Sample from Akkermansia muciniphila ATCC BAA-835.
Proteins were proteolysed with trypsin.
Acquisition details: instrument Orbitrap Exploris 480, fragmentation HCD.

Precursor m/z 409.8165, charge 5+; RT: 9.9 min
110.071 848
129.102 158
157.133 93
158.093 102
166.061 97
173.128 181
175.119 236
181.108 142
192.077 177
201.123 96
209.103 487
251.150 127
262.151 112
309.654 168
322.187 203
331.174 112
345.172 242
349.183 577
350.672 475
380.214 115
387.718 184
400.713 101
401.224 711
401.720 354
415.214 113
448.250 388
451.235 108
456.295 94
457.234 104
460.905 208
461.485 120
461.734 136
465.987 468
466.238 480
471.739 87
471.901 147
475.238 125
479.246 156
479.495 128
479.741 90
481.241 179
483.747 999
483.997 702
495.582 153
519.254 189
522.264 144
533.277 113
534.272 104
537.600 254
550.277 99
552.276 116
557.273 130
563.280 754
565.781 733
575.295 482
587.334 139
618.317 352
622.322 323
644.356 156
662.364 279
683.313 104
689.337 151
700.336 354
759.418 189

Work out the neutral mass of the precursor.
2044.046 Da, calculated as (m/z − 1.00728) × 5.

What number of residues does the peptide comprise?
The peptide has 18 residues.

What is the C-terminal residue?
R (arginine).

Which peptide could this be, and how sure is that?
1. IAHLTEHLSTNKHDVSSR (prob. 99%)

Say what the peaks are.
y1+ (175.119); y2+ (262.151); y3+ (349.183); y4+ (448.250); y5+ (563.280); y6+ (700.336); y6++ (350.672); y8++ (471.739); y9++ (522.264); y10++ (565.781); y11++ (622.322); y11+++ (415.214); y12+++ (460.905); y14+++ (537.600); y15+++ (575.295); b3+ (322.187); b14+++ (533.277); y1-NH3+ (158.093); y3-H2O+ (331.174); y6-NH3+ (683.313); a2+ (157.133); LS-CO internal (173.128); AH-CO internal (181.108); LS internal (201.123); AH internal (209.103); HL internal (251.150); HLTE internal (481.241); H immonium (110.071)
Another precursor seems to contribute: RVTVMGR/2 at m/z 409.74, with b4+ (456.295); b5+ (587.334); b6+ (644.356); y6+ (662.364)